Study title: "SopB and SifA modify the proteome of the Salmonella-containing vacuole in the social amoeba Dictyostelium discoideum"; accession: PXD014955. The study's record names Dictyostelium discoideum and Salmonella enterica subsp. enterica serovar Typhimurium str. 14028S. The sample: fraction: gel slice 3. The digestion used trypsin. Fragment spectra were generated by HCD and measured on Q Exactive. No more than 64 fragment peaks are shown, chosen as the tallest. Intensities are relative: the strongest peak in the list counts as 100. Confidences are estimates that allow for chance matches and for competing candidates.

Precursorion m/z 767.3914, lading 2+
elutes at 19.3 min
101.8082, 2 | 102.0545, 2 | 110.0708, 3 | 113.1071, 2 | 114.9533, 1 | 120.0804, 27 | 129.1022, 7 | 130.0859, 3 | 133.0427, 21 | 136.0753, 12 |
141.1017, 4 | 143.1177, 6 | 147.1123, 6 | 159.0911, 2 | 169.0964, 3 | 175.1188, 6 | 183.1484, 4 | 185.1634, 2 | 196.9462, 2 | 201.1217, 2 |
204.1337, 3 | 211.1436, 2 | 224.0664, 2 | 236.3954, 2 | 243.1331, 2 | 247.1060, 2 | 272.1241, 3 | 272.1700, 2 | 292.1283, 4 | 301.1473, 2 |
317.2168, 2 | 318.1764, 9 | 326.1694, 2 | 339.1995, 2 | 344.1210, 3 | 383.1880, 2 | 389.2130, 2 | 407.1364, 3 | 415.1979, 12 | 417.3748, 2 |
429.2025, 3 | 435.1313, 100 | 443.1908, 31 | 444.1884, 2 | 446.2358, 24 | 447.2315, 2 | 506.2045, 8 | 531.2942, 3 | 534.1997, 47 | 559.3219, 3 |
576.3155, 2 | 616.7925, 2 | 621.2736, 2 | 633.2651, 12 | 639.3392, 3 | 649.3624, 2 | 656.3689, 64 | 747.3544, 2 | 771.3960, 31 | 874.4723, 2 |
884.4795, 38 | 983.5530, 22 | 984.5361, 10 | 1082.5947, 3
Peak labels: 129.1022 (y1-H2O), 130.0859 (y1-NH3), 133.0427 (immonium C(cam)), 136.0753 (immonium Y), 147.1123 (y1), 183.1484 (PI-CO internal), 204.1337 (y2), 211.1436 (PI internal), 292.1283 (b2), 301.1473 (y3-NH3), 318.1764 (y3), 326.1694 (LDP internal), 339.1995 (PIGA internal), 389.2130 (y4), 429.2025 (y5-NH3), 435.1313 (b3-NH3), 446.2358 (y5), 534.1997 (b4-NH3), 559.3219 (y6), 633.2651 (b5-NH3), 639.3392 (y7-NH3), 656.3689 (y7), 771.3960 (y8), 884.4795 (y9), 983.5530 (y10)
Call: QYC(cam)VVLDPIGANGK
Match confidence: near certain, 99%
Runners-up: none
Mods: carbamidomethylation on C3
Monoisotopic mass: 1532.7657 Da
Precursor error: +1.7 ppm
Intensity explained: 71%
Bonds covered: 11 of 13